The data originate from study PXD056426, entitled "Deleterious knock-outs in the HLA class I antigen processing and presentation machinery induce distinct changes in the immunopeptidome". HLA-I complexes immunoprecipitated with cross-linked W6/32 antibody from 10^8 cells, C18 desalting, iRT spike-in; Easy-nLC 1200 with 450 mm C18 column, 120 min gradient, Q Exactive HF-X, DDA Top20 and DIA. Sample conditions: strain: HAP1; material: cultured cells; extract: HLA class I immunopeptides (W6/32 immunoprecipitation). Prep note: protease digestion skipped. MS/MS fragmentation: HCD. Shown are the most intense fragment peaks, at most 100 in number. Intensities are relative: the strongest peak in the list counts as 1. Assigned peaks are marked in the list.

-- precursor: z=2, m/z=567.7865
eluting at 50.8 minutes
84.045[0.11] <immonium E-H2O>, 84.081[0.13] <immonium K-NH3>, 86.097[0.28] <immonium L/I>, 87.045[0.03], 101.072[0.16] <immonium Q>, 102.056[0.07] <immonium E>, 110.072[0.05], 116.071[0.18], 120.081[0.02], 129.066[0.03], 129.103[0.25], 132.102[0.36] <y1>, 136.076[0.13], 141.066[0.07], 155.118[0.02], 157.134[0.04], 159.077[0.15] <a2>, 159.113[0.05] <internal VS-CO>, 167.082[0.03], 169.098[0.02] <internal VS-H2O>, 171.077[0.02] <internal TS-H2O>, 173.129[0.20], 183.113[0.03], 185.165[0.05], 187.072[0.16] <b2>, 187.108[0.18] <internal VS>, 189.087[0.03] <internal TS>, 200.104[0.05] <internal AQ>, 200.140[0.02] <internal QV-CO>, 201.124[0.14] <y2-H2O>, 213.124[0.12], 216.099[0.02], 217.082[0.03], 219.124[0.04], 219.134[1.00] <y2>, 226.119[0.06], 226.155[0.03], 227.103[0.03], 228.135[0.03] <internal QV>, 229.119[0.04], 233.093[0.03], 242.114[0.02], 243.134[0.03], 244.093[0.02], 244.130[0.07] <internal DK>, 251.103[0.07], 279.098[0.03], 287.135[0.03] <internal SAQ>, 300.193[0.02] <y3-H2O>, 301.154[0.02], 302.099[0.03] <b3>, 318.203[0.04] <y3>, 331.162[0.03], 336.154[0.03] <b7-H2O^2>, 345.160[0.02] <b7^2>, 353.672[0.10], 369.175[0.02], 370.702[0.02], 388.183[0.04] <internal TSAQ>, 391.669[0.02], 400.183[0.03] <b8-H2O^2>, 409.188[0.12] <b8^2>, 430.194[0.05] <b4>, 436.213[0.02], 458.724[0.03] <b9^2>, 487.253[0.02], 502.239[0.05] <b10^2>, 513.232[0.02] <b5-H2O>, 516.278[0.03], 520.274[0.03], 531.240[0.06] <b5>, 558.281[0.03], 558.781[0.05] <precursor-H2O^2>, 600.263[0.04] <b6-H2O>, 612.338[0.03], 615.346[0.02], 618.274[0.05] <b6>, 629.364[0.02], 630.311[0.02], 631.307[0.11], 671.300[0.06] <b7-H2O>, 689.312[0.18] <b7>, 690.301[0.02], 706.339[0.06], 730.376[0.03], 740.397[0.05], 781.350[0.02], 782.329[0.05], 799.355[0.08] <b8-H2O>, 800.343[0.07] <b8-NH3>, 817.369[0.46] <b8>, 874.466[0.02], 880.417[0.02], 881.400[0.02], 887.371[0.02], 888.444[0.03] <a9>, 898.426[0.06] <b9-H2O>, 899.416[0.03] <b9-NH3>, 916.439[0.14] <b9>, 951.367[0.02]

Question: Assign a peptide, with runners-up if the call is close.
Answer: GEDKTSAQVSL (firm)

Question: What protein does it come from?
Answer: von Willebrand factor A domain-containing protein 5A (VWA5A, O00534), residues 208 to 218.

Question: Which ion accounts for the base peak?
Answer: m/z 219.134 corresponds to y2, i.e. the last 2 residues (SL), charge 1+.

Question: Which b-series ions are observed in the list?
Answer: b2, b3, b4, b5, b6, b7, b8, b9 and b10.

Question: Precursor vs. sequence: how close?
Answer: Expected m/z 567.7855; deviation +1.8 ppm.